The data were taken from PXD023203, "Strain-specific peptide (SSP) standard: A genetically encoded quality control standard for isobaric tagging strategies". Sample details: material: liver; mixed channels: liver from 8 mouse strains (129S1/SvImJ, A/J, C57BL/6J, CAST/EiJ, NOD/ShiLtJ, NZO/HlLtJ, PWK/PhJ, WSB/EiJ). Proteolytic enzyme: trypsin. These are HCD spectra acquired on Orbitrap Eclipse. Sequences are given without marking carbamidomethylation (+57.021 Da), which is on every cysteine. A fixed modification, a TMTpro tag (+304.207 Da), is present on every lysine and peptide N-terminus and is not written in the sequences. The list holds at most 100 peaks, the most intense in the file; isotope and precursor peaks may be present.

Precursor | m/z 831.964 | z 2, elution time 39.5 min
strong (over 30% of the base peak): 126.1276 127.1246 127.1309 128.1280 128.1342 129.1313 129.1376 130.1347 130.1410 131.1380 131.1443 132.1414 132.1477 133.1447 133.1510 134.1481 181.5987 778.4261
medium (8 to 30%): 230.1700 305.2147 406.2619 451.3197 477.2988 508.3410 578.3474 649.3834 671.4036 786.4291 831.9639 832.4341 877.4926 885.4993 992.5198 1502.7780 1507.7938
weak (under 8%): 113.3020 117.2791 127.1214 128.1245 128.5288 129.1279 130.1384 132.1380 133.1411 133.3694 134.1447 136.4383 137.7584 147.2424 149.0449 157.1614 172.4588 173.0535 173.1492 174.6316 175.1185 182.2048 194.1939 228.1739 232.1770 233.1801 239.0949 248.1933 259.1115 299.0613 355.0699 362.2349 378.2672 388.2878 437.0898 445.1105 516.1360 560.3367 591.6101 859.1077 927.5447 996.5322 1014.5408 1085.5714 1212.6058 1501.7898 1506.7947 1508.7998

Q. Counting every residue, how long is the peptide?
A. Residues: 10.

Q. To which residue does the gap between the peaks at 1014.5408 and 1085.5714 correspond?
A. Between the peaks lies a gap of 71.0306, matching alanine (A), for which the residue mass is 71.0371.

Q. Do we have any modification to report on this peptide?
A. None.

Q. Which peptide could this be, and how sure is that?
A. TATAEVDYGK
Conf.: 0.99
Alternatives: none found

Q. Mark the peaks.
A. 128.1280 [tag reporter], 133.1447 [tag reporter], 127.1309 [tag reporter], 128.1342 [tag reporter], 132.1477 [tag reporter], 134.1481 [tag reporter], 129.1376 [tag reporter], 129.1313 [tag reporter], 133.1510 [tag reporter], 130.1347 [tag reporter], 132.1414 [tag reporter], 130.1410 [tag reporter], 127.1246 [tag reporter], 131.1380 [tag reporter], 131.1443 [tag reporter], 126.1276 [tag reporter], 778.4261 [b5], 992.5198 [b7], 671.4036 [y3], 406.2619 [b1], 508.3410 [y2], 831.9639 [precursor^2], 578.3474 [b3], 477.2988 [b2], 305.2147 [whole tag], 451.3197 [y1], 877.4926 [b6], 649.3834 [b4], 885.4993 [y5], 786.4291 [y4], 133.1411 [tag reporter], 560.3367 [b3-H2O], 378.2672 [a1], 996.5322 [y6-H2O], 132.1380 [tag reporter], 1085.5714 [y7], 1212.6058 [b9], 134.1447 [tag reporter], 127.1214 [tag reporter], 1014.5408 [y6], 130.1384 [tag reporter], 128.1245 [tag reporter], 129.1279 [tag reporter]

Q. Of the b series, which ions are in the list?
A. b1, b2, b3, b4, b5, b6, b7 and b9.

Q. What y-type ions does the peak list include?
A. y1, y2, y3, y4, y5, y6 and y7.